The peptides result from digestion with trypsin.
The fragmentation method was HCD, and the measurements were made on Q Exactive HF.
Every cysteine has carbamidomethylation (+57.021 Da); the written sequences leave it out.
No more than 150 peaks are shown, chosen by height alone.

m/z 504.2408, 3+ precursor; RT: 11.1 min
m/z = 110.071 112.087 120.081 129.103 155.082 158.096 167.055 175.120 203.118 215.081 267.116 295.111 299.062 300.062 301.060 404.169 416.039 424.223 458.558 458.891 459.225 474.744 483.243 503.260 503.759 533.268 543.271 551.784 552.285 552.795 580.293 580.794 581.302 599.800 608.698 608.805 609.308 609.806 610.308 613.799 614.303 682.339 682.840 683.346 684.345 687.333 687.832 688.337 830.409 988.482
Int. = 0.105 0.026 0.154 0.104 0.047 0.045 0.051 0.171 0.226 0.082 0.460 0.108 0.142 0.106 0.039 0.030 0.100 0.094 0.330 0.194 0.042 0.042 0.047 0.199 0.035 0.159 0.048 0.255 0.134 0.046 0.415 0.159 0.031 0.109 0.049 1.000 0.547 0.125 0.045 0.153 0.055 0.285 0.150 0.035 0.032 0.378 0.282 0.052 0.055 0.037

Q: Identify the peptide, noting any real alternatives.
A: M[Oxidation]FGGPGTASRPSSSR [0.99]

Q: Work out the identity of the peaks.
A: 112.087 (imm. R-NH3), 120.081 (imm. F), 155.082 (int(GP)), 175.120 (y1), 267.116 (a2), 295.111 (b2), 424.223 (y8(2+)), 474.744 (y9(2+)), 533.268 (y5), 543.271 (y11-NH3(2+)), 551.784 (y11(2+)), 552.285 (y11(2+) iso1), 580.293 (y12(2+)), 580.794 (y12(2+) iso1), 599.800 (y13-H2O(2+)), 608.805 (y13(2+)), 609.308 (y13(2+) iso1), 609.806 (y13(2+) iso2), 610.308 (y13(2+) iso3), 682.339 (y14(2+)), 682.840 (y14(2+) iso1), 683.346 (y14(2+) iso2), 830.409 (y8-NH3), 988.482 (y10-NH3)

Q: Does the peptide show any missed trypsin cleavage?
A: Zero.